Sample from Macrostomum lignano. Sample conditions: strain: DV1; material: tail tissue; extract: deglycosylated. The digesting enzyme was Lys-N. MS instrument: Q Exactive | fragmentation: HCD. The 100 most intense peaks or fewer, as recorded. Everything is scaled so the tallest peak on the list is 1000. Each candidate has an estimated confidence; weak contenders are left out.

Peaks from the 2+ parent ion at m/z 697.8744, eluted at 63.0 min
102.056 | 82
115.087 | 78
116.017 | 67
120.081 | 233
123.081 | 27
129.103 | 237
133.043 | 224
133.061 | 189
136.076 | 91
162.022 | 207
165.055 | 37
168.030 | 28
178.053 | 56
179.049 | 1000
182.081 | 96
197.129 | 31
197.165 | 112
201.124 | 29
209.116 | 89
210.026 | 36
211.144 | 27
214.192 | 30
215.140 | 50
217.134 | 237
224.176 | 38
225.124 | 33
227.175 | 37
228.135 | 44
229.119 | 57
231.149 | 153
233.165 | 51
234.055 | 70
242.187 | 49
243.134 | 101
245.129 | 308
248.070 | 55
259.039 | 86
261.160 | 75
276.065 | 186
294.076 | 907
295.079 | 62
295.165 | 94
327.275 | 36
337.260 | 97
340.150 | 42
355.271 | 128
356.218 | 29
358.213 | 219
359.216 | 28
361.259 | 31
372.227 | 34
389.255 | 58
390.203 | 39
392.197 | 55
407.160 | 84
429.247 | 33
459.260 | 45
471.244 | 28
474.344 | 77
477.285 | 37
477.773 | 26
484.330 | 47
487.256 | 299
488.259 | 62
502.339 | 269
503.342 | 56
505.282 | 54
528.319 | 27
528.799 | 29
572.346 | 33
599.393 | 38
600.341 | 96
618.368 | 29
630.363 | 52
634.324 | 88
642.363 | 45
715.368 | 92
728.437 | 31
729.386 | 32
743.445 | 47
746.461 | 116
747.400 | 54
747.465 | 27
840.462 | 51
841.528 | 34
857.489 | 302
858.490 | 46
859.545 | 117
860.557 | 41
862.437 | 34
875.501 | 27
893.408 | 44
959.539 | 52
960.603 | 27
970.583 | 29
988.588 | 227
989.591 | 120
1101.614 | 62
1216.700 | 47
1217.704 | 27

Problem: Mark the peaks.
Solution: 179.05 [y1+ +C[+57.0215]] | 294.08 [y2+ +D] | 407.16 [y3+ +I] | 893.41 [y7+] | 242.19 [b2+ +KL] | 355.27 [b3+ +I] | 502.34 [b4+ +F] | 599.39 [b5+ +P] | 746.46 [b6+ +F] | 859.55 [b7+ +L] | 988.59 [b8+ +E] | 1216.70 [b10+ +ID] | 276.07 [y2-H2O+] | 224.18 [b2-H2O+] | 337.26 [b3-H2O+] | 484.33 [b4-H2O+] | 841.53 [b7-H2O+] | 970.58 [b8-H2O+] | 600.34 [b10-NH3++] | 214.19 [a2+] | 327.28 [a3+] | 474.34 [a4+] | 201.12 [internal ID-CO] | 215.14 [internal LE-CO] | 217.13 [internal FP-CO] | 225.12 [internal LE-H2O] | 227.18 [internal LI] | 229.12 [internal ID] | 233.17 [internal IF-CO] | 243.13 [internal LE] | 245.13 [internal FP] | 261.16 [internal IF] | 356.22 [internal LEI] | 358.21 [internal IFP] | 390.20 [internal FLE] | 392.20 [internal FPF] | 471.24 [internal LEID] | 487.26 [internal PFLE] | 505.28 [internal IFPF] | 715.37 [internal PFLEID] | 102.06 [imm. E] | 120.08 [imm. F] | 133.04 [imm. C(cam)] | 295.08 [y2+ isotope] | 359.22 [internal IFP isotope] | 488.26 [internal PFLE isotope] | 503.34 [b4+ isotope] | 747.47 [b6+ isotope] | 989.59 [b8+ isotope] | 1217.70 [b10+ isotope]

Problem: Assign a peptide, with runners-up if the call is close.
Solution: KLIFPFLEIDC[+57.0215]
Confidence: 0.99

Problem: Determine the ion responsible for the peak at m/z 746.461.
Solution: The peak at m/z 746.461 is assigned to b6+, which represents the first 6 residues (KLIFPF), charge 1+.

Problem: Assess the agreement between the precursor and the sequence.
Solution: Theoretical m/z = 697.8731, thus error = +1.9 ppm.

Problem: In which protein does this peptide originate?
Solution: isocitrate dehydrogenase (NADP(+)) (A0A1I8IEN0), residues 136 to 146; the same sequence is also encoded elsewhere (other genes: 3).

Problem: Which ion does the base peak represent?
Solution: The ion y1+ accounts for m/z 179.049: the last residue (C), charge 1+.